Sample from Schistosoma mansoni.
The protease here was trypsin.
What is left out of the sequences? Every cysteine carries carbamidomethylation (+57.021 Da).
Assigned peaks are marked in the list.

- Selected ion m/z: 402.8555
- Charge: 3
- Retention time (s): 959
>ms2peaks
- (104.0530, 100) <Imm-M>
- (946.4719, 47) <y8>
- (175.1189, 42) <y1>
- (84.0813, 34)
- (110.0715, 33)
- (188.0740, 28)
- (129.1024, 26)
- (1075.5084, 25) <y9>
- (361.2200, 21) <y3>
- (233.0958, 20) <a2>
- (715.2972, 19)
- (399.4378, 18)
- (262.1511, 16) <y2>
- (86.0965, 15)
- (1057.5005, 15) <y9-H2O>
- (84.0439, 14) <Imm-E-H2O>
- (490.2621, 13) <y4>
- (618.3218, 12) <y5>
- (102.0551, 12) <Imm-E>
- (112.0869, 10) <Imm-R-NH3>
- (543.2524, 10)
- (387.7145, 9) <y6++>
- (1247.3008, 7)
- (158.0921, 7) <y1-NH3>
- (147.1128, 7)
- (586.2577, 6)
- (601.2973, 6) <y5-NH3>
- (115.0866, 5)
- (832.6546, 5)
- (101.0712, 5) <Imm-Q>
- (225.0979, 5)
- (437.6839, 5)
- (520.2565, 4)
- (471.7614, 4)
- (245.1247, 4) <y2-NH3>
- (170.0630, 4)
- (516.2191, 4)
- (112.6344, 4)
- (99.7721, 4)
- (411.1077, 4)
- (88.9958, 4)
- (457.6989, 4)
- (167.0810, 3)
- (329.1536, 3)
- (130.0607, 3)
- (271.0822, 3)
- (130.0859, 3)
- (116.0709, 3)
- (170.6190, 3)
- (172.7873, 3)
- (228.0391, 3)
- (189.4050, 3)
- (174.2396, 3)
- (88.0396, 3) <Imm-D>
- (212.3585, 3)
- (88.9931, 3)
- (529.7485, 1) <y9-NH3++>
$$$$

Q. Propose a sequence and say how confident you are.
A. MEGDRQEVSR
Assignment confidence: firm
Next best: n/a

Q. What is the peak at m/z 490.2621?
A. Peak m/z 490.2621 -> y4: the last 4 residues (EVSR), charge 1+.

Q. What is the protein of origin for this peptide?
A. Tar DNA-binding protein, putative (A0A3Q0KFT4), residues 186 to 195; it is shared, with other genes numbering 1.